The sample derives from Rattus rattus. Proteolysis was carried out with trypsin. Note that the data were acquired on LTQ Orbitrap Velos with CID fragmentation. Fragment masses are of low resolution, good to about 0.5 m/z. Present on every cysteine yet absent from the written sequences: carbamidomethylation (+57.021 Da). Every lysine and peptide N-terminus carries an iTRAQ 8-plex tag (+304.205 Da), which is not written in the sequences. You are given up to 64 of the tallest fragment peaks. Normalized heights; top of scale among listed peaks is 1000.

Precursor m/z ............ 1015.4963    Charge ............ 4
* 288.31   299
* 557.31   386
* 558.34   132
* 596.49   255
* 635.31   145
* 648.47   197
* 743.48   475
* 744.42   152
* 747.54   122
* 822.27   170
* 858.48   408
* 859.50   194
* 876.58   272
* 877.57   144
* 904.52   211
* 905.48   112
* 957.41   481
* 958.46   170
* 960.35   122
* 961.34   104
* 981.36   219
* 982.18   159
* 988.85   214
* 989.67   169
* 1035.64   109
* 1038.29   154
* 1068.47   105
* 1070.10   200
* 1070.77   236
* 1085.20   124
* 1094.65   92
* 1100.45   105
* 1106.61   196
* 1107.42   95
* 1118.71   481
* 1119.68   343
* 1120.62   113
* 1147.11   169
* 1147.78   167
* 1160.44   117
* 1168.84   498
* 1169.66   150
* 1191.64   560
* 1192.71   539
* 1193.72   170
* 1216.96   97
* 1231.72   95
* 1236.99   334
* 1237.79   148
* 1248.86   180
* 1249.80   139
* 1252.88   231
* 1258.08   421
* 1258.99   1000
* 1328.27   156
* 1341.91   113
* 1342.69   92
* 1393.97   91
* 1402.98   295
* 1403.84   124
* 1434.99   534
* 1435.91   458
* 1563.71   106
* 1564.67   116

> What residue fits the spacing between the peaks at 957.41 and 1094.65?
A residue mass of 137.06, that of histidine (H), matches the observed gap of 137.24.

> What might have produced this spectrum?
TLEVEIEPGVRDGM(+15.99)EYPFIGEGEPHVDGEPGDLR
ID confidence: 0.98

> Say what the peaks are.
m/z 288.31: y(2)
m/z 557.31: y(5)
m/z 743.48: y(7)
m/z 858.48: y(8)
m/z 957.41: y(9)
m/z 1094.65: y(10)
m/z 1191.64: y(11)
m/z 596.49: y(11)++
m/z 1563.71: y(15)
m/z 981.36: y(27)+++
m/z 648.47: b(3)
m/z 747.54: b(4)
m/z 876.58: b(5)
m/z 822.27: b(12)++
m/z 988.85: b(15)++
m/z 1070.10: b(16)++
m/z 1248.86: b(19)++
m/z 1341.91: b(21)++
m/z 1434.99: b(23)++
m/z 1118.71: b(7) or b(17)++
m/z 558.34: y(5) M+1
m/z 744.42: y(7) M+1
m/z 859.50: y(8) M+1
m/z 877.57: b(5) M+1
m/z 958.46: y(9) M+1
m/z 1564.67: y(15) M+1

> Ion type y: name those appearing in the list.
y2, y5, y7, y8, y9, y10, y11, y15 and y27.